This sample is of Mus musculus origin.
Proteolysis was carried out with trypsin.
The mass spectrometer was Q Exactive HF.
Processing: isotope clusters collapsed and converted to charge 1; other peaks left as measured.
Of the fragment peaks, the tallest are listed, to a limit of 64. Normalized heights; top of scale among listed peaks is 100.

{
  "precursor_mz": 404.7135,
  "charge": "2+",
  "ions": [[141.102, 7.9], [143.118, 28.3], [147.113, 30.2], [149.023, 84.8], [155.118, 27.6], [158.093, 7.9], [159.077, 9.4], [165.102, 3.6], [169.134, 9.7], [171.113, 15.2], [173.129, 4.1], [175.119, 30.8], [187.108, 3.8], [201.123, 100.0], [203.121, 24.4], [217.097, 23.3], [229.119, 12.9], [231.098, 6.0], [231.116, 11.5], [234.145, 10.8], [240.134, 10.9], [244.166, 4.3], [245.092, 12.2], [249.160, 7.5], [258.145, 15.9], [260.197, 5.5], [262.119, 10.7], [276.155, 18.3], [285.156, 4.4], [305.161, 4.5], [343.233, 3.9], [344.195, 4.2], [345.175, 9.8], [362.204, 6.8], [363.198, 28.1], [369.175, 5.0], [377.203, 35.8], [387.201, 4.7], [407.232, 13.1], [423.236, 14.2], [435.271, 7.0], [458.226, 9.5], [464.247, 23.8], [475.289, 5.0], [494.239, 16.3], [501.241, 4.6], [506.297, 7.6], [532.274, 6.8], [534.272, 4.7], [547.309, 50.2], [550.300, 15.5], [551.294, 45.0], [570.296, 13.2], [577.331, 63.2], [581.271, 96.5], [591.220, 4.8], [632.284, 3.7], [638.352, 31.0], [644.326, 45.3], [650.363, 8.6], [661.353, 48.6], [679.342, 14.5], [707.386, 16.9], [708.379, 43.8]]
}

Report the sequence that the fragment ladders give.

Precursor (2+) at m/z 404.7135: neutral mass 807.412 Da.

y series read C-terminus first; origin at water plus a proton (19.018):
y1 147.113: +128.095 = K
y2 276.155: +129.042 = E
y3 377.203: +101.048 = T
y5 547.309: +170.106 = a gap, perhaps A + V, or G + L/I
y6 661.353: +114.044 = N
Between the last y ion and the whole peptide (MH+): 147.07 = F

These singly charged ions give only part of the sequence: FN{170.106}TEK.

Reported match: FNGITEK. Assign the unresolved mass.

The gap of 170.106 is GI, calculated 170.106.
Peptide mass: 807.413 Da (calculated).

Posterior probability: 99%
Matched peaks:
147.113 → y1
245.092 → b2-NH3
258.145 → y2-H2O
262.119 → b2
276.155 → y2
285.156 → internal NGI
377.203 → y3
547.309 → y5
644.326 → y6-NH3
661.353 → y6